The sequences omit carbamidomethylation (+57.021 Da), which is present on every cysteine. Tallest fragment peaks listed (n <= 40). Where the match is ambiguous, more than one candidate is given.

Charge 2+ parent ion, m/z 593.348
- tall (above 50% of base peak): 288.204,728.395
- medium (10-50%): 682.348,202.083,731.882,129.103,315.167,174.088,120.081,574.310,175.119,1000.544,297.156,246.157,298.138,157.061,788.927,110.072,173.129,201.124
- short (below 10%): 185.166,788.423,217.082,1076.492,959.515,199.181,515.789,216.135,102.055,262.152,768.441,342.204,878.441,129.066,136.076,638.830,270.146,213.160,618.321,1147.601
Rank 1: ILDLLKEDAR, 90%
PTMs: none
Matched intensity: 10%
Bonds covered: 5 of 9
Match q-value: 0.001
Order taken from the database: K6-D8
Peaks accounted for: 102.055 [E immonium]; 175.119 [y(1)]; 199.181 [a(2)]; 246.157 [y(2)]; 342.204 [b(3)]; 618.321 [y(5)]; 959.515 [y(8)]

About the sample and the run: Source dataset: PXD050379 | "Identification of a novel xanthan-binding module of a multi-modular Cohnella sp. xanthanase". In terms of species, the sample is from Cohnella sp. Recorded for this sample: strain: 56 VKM B-36720; genome: JAZDQE000000000; material: culture supernatant (secretome); extract: in-gel tryptic digest. The peptides come from proteins digested with trypsin. Acquisition details: instrument Q Exactive HF, fragmentation HCD.